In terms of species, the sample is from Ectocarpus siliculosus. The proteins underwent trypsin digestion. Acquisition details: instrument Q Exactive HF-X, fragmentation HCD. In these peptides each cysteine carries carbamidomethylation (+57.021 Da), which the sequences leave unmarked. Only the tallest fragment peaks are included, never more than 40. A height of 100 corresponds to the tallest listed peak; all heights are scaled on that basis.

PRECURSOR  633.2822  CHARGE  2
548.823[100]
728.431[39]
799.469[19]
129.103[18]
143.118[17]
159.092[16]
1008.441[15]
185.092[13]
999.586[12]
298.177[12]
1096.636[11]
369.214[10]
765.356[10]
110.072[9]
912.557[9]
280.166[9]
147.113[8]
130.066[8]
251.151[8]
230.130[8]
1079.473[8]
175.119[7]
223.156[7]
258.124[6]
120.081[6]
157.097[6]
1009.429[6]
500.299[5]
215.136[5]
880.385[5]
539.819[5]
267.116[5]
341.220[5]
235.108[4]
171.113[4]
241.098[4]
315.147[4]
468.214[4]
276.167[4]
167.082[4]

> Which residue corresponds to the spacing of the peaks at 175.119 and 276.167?
The gap amounts to 101.048; the matching residue is threonine (T) at residue mass 101.048.

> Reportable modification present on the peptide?
No modification to report.

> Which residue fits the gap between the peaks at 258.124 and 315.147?
That is a gap of 57.023, so it matches glycine (G) (residue mass 57.021).

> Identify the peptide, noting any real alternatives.
WAGADGAMTETR 0.99

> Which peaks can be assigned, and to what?
159.092 imm. W | 175.119 y1 | 230.130 a2 | 258.124 b2 | 276.167 y2 | 315.147 b3 | 765.356 y7 | 880.385 y8 | 1008.441 y10 | 1079.473 y11

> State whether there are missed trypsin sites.
No missed sites.